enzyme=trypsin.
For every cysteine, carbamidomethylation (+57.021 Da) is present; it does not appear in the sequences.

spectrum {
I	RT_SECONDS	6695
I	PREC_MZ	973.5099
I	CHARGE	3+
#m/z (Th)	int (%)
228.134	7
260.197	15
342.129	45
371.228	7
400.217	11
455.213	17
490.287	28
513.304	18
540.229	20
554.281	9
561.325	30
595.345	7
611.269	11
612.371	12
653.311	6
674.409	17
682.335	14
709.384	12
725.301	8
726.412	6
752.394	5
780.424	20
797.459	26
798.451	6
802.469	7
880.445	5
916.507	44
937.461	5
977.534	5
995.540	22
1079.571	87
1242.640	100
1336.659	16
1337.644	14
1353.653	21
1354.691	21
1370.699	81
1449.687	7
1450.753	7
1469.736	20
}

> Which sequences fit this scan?
LATNLVNAPTPEDLVQYYNQLATELK (99%)

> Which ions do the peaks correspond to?
260.197 -> y2, 490.287 -> y4, 561.325 -> y5, 674.409 -> y6, 802.469 -> y7, 916.507 -> y8, 1079.571 -> y9, 1242.640 -> y10, 1370.699 -> y11, 400.217 -> b4, 513.304 -> b5, 612.371 -> b6, 726.412 -> b7, 797.459 -> b8, 995.540 -> b10, 1336.659 -> b13, 371.228 -> y3-H2O, 1353.653 -> y11-NH3, 595.345 -> b6-NH3, 709.384 -> b7-NH3, 780.424 -> b8-NH3, 977.534 -> b10-H2O, 228.134 -> internal NL, 342.129 -> internal PED, 455.213 -> internal PEDL, 540.229 -> internal PTPED, 554.281 -> internal PEDLV, 653.311 -> internal PTPEDL

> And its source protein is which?
Phosphoacetylglucosamine mutase (SMACR_05188, A0A8S8ZSI7), residues 96 to 121.